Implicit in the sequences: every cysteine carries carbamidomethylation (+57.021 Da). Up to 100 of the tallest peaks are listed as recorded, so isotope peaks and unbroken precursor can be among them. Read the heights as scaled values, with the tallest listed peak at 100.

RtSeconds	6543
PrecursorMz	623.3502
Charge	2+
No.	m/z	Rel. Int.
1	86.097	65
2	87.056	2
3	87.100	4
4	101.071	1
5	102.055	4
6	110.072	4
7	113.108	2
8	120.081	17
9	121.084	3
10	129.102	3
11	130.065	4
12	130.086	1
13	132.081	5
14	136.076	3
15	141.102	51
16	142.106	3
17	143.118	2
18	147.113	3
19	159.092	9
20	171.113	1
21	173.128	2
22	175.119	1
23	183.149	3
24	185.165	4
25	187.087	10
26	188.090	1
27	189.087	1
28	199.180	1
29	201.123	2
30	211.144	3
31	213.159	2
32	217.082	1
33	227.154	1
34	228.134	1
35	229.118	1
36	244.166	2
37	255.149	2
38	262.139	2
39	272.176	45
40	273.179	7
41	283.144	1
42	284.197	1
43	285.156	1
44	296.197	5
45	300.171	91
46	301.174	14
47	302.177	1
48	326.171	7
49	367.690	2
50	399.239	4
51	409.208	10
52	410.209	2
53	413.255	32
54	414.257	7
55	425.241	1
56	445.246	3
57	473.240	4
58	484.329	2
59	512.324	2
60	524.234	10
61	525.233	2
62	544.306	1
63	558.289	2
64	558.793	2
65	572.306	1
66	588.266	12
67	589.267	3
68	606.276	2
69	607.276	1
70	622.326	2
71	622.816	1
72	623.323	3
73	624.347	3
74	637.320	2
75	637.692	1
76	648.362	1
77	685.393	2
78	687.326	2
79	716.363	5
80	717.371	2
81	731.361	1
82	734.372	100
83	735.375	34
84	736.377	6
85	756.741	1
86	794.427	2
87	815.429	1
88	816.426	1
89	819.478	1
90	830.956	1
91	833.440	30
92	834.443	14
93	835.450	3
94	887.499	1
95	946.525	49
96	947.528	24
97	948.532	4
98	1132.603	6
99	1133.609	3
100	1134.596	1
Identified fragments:
m/z 147.113: y(1)
m/z 262.139: y(2)
m/z 409.208: y(3)
m/z 524.234: y(4)
m/z 637.320: y(5)
m/z 734.372: y(6)
m/z 367.690: y(6)^2
m/z 833.440: y(7)
m/z 946.525: y(8)
m/z 1132.603: y(9)
m/z 300.171: b(2)
m/z 413.255: b(3)
m/z 512.324: b(4)
m/z 129.102: y(1)-H2O
m/z 130.086: y(1)-NH3
m/z 716.363: y(6)-H2O
m/z 815.429: y(7)-H2O
m/z 558.289: y(9)-NH3^2
m/z 819.478: b(7)-H2O
m/z 272.176: a(2)
m/z 484.329: a(4)
m/z 183.149: internal PI-CO
m/z 185.165: internal LV-CO
m/z 201.123: internal ID-CO
m/z 211.144: internal PI
m/z 213.159: internal LV
m/z 229.118: internal ID
m/z 326.171: internal PID
m/z 399.239: internal WLV
m/z 425.241: internal VPID
m/z 473.240: internal PIDF
m/z 588.266: internal PIDFD
m/z 86.097: imm L/I
m/z 120.081: imm F
m/z 159.092: imm W
m/z 87.100: imm L/I 13C
m/z 121.084: imm F 13C
m/z 273.179: a(2) 13C
m/z 301.174: b(2) 13C
m/z 302.177: b(2) 13C2
m/z 410.209: y(3) 13C
m/z 414.257: b(3) 13C
m/z 525.233: y(4) 13C
m/z 558.793: y(9)-NH3^2 13C
m/z 589.267: internal PIDFD 13C
m/z 717.371: y(6)-H2O 13C
m/z 735.375: y(6) 13C
m/z 736.377: y(6) 13C2
m/z 816.426: y(7)-H2O 13C
m/z 834.443: y(7) 13C
m/z 835.450: y(7) 13C2
m/z 947.528: y(8) 13C
m/z 948.532: y(8) 13C2
m/z 1133.609: y(9) 13C
Shortlist: {"IWLVPIDFDK": "99%"}
Mods: none
Chemical formula: C62H92N12O15
Theoretical neutral mass: 1244.6805 Da
Precursor mass error: +4.3 ppm
Explained intensity: 82%
Observed mass: 1244.686 Da
Residues whose order the peaks leave open: none

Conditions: Derived from Homo sapiens. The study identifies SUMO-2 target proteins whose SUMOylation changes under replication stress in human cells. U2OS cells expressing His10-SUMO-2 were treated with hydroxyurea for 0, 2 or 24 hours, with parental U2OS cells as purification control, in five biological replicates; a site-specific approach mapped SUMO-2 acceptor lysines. Sample conditions: strain: U2OS; treatment: untreated; time: 0 h; extract: His10-SUMO-2 conjugate purification (denaturing). Digestion enzyme: trypsin. Fragmented using HCD.